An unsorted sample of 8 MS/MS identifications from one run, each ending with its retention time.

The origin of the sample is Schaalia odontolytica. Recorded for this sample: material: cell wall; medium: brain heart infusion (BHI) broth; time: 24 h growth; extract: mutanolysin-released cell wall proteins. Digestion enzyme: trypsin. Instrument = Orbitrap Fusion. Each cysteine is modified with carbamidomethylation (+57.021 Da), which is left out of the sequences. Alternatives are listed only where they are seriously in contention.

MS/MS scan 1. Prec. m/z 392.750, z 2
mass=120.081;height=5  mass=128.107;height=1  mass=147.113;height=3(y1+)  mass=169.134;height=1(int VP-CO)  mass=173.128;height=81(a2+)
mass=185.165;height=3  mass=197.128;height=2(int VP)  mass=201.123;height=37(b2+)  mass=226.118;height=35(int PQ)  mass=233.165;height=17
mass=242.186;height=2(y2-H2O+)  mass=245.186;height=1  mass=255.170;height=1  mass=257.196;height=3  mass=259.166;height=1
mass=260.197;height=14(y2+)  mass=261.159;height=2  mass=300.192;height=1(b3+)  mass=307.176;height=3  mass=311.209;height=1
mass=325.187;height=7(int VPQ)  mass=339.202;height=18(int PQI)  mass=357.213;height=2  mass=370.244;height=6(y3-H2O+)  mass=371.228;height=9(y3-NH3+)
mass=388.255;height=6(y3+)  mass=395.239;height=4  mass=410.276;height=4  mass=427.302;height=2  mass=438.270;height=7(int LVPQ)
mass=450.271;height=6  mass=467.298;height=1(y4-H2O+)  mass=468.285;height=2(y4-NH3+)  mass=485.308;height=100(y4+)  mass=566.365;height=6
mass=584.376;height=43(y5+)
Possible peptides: {"SLVPQIK": "99%"}
tR = 153.7 min

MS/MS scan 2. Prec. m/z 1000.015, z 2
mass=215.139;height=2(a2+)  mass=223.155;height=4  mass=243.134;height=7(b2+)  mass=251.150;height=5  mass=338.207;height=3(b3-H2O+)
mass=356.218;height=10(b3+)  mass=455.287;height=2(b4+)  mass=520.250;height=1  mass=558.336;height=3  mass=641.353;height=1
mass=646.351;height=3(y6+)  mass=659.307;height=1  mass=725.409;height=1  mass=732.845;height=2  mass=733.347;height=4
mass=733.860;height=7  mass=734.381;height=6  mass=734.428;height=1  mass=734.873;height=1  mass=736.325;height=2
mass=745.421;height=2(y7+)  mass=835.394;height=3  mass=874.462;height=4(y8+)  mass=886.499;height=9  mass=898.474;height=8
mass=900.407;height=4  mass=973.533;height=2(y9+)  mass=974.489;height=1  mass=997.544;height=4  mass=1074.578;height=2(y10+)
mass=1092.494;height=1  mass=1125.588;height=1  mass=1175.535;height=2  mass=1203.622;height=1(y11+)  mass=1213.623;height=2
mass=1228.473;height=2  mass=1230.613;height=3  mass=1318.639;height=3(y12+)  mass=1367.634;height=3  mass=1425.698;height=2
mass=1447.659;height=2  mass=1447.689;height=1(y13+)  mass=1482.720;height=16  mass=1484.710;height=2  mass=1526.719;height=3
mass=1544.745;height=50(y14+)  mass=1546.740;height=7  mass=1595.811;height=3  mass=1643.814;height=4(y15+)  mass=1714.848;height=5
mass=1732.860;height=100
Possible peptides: {"EILVPEDETVEVGTEIAR": "99%"}
tR = 157.7 min

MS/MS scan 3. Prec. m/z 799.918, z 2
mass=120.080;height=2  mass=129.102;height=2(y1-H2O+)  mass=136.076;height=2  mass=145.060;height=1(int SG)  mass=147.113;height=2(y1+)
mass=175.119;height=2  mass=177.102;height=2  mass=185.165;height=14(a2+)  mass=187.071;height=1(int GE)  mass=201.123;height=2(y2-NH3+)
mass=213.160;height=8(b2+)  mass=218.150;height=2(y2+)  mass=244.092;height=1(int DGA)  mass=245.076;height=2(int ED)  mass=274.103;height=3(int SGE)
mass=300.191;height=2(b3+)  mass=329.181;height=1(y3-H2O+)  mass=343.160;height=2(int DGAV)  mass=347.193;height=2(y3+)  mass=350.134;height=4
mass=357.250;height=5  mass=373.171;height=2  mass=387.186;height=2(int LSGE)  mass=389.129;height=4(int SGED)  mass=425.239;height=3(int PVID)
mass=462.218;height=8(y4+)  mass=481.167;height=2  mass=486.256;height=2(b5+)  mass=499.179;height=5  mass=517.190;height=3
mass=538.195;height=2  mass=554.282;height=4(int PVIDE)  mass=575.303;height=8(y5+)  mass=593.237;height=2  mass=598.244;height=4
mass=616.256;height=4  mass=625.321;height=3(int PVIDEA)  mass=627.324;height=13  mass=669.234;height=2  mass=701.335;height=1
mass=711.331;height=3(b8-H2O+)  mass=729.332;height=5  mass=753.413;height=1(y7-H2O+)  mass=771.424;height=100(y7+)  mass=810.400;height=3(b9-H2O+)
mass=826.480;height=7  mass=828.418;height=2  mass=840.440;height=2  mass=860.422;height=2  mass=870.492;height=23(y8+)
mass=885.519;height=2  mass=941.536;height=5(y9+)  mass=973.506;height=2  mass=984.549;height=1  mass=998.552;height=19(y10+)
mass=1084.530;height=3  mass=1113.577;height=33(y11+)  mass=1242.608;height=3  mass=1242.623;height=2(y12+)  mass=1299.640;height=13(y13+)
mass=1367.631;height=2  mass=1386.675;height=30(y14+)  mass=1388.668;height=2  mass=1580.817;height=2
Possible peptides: {"VLSGEDGAVPVIDEAK": "99%"}
tR = 144.8 min

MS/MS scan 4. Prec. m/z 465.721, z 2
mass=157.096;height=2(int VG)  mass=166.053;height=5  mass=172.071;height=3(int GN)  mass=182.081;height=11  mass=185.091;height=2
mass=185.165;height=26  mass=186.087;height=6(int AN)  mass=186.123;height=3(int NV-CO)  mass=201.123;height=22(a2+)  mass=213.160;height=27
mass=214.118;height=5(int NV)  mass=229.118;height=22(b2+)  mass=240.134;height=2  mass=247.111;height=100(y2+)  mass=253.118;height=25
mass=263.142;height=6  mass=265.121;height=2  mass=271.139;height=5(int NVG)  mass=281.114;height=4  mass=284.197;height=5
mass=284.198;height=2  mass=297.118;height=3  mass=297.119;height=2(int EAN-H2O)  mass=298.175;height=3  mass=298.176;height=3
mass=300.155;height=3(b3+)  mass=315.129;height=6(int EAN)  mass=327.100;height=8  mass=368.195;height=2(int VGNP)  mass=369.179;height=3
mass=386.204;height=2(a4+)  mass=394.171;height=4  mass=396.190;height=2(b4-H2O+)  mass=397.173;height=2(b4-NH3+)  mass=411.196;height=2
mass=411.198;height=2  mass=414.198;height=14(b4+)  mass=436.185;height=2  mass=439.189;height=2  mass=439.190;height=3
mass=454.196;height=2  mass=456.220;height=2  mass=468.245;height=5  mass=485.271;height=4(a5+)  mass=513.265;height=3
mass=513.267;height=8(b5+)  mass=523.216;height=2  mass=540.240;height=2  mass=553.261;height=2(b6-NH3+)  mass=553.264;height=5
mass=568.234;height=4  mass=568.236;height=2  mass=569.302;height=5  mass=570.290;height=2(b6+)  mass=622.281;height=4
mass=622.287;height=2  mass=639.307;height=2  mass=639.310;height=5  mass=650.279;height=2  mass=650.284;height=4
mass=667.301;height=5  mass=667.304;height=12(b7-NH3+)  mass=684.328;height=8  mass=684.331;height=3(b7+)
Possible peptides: {"VEANVGNPM": "98%"}
tR = 69.7 min

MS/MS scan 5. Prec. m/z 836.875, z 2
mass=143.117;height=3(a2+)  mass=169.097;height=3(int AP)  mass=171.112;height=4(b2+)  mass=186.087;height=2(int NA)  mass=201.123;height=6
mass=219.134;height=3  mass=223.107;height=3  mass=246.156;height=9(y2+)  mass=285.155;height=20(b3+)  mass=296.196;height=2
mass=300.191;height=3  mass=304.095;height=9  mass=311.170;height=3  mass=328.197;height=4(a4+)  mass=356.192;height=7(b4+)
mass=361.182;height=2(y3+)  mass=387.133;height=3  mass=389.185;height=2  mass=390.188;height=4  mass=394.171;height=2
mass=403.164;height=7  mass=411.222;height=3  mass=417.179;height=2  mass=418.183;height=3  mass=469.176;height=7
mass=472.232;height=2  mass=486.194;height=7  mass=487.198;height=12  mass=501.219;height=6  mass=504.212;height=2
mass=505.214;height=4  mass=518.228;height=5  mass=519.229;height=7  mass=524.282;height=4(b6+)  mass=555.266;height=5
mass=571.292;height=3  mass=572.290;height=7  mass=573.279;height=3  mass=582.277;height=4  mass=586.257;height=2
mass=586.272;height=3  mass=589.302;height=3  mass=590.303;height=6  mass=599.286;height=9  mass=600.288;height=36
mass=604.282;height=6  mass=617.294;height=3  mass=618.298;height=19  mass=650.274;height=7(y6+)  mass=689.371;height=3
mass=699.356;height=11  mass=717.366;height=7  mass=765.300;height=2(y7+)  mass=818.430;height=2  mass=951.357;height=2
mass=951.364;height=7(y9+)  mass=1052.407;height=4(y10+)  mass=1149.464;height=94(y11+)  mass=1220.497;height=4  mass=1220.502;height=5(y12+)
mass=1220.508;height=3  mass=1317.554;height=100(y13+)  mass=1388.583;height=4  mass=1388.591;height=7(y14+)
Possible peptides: {"GLNAPAPTGEDSSDDAR": "99%"}
tR = 111.7 min

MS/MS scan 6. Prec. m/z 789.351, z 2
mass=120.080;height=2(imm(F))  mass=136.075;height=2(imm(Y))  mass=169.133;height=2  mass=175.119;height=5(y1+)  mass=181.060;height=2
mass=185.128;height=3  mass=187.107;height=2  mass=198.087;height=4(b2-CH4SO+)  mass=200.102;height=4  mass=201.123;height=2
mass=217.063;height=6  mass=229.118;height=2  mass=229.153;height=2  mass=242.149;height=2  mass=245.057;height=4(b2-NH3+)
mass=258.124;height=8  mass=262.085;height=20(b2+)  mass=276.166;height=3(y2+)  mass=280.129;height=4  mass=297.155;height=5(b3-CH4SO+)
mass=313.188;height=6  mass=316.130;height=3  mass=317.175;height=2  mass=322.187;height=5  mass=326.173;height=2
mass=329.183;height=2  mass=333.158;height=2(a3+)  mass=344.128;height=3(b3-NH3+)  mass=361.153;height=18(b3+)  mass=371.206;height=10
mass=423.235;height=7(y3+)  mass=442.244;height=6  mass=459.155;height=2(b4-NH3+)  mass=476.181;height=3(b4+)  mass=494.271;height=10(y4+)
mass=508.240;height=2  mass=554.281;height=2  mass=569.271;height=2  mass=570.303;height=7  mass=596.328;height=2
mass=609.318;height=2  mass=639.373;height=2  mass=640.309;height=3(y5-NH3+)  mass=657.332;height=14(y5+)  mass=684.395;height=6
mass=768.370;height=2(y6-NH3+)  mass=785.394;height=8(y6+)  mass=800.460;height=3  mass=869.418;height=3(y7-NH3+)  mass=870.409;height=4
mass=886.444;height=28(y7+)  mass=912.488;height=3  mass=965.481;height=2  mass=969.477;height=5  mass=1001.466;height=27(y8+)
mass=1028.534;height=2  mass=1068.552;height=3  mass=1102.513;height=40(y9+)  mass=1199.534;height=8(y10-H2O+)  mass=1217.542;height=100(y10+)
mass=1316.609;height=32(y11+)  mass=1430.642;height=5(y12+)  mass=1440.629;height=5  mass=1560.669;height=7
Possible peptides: {"M(+15.99)NVDTDTQYAFTR": "99%"}
tR = 140.4 min

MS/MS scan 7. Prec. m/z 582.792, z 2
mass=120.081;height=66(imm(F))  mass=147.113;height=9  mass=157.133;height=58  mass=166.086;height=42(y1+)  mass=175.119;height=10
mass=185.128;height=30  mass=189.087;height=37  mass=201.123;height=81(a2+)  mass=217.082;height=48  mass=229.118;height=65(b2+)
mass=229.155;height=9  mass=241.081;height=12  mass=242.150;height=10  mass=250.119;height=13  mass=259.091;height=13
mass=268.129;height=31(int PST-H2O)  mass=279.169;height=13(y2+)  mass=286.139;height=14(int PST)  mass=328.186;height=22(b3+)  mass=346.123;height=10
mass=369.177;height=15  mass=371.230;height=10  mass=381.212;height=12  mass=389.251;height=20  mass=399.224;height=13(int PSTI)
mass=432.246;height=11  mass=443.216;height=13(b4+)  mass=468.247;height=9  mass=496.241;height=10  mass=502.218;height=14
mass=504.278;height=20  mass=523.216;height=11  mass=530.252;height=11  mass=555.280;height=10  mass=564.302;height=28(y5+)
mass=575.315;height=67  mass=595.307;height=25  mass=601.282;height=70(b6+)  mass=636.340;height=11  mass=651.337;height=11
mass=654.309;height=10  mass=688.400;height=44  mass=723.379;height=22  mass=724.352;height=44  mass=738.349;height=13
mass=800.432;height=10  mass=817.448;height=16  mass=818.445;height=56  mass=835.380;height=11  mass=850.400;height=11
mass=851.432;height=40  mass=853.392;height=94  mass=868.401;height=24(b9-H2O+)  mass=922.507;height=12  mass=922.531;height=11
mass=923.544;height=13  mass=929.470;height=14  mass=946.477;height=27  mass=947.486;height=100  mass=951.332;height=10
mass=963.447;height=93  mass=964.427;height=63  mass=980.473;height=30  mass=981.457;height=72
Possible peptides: {"DLVDSAPSTIF": "99%"}
tR = 142.7 min

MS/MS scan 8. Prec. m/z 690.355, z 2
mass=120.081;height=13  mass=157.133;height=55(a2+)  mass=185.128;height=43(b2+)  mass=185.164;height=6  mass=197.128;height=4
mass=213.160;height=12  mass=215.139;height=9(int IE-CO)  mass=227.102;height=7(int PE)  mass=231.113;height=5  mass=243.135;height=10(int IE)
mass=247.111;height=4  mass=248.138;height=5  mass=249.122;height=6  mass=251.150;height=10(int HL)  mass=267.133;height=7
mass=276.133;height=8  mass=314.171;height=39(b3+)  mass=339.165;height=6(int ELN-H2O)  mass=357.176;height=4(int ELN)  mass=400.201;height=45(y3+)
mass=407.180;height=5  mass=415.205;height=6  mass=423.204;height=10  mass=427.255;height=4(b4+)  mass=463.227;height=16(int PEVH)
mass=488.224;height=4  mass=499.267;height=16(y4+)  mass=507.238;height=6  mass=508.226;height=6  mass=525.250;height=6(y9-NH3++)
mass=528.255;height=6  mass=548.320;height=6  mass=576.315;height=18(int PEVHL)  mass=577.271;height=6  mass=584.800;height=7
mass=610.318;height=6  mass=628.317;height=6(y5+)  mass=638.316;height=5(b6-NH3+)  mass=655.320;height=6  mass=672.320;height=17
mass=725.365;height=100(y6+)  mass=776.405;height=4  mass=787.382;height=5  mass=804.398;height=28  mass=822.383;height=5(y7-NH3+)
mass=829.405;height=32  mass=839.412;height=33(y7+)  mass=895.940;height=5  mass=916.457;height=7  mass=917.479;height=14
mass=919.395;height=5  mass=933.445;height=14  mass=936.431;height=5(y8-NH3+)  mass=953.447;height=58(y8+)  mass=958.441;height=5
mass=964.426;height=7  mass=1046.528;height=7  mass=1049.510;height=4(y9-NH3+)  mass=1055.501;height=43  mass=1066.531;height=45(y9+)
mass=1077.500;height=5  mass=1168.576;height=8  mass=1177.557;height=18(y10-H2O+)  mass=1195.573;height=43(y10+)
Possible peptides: {"AIELNNPEVHLM": "99%"}
tR = 158.8 min